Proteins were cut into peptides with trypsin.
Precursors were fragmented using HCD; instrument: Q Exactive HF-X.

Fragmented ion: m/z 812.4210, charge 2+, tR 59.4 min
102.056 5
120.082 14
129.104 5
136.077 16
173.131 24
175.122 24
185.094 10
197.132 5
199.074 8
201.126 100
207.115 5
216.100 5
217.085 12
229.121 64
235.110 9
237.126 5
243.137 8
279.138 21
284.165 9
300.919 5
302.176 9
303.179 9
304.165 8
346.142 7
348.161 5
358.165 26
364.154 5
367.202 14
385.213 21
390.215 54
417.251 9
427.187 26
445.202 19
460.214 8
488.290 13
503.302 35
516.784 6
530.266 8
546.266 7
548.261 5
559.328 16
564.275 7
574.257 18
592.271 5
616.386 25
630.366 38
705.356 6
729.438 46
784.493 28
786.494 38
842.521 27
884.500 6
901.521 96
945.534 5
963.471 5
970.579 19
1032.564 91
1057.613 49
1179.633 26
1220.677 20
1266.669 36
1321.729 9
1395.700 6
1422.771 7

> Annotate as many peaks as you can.
175.122  y1
303.179  y2
390.215  y3
503.302  y4
616.386  y5
786.494  y7
901.521  y8
1032.564  y9
516.784  y9^2
1179.633  y10
1266.669  y11
1395.700  y12
229.121  b2
358.165  b3
445.202  b4
592.271  b5
884.500  y8-17
427.187  b4-18
574.257  b5-18
201.126  a2
564.275  a5
199.074  int(ES-18)
207.115  int(SF-28)
216.100  int(SQ)
217.085  int(ES)
235.110  int(SF)
243.137  int(LE)
346.142  int(ESF-18)
364.154  int(ESF)
102.056  immonium E
120.082  immonium F

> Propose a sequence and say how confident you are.
* DLESFMN[+0.9840]GLIISQR	confident

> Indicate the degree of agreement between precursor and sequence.
The m/z should be 812.4060 in theory, so the error is +18.5 ppm.